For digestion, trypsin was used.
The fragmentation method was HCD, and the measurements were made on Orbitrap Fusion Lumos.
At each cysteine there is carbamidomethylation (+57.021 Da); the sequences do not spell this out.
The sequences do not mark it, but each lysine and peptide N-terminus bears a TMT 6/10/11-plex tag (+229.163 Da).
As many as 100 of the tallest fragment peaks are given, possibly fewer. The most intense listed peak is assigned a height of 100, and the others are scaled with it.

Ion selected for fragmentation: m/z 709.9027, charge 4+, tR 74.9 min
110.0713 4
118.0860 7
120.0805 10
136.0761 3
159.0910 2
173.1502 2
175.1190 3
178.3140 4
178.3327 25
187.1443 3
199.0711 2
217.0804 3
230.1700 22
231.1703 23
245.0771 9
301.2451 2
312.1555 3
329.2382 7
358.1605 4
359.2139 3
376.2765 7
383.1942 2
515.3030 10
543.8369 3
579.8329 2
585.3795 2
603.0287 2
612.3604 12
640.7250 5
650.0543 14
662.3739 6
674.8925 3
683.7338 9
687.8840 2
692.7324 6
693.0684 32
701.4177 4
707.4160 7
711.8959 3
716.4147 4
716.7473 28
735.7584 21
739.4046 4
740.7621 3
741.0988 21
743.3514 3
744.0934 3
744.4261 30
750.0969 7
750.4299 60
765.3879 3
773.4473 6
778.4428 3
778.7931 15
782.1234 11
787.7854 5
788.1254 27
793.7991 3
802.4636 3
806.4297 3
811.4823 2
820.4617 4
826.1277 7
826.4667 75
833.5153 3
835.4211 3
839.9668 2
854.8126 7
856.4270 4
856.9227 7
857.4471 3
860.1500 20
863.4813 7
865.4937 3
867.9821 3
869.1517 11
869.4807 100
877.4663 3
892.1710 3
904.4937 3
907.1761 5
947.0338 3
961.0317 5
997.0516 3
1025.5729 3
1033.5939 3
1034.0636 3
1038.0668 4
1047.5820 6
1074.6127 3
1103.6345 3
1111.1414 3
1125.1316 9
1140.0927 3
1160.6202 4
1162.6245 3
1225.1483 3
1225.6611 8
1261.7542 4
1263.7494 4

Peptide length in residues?
It has 20 residues.

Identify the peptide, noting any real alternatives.
VGEFSGANKEKLEATIN(+0.98)ELV (90%)

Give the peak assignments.
  118.0860 y1
  120.0805 imm(F)
  217.0804 int(N(+0.98)E-CO)
  230.1700 cleaved tag
  231.1703 y2
  245.0771 int(N(+0.98)E)
  301.2451 a1
  329.2382 b1
  358.1605 int(IN(+0.98)E)
  515.3030 b3
  612.3604 b11³⁺
  650.0543 b12³⁺
  662.3739 b4
  693.0684 b13³⁺
  716.7473 b14³⁺
  739.4046 b10²⁺
  750.4299 b15³⁺
  788.1254 b16³⁺
  806.4297 b6
  826.4667 b17³⁺
  869.4807 b18³⁺
  877.4663 b7
  907.1761 b19³⁺
  1074.6127 b14²⁺
  1125.1316 b15²⁺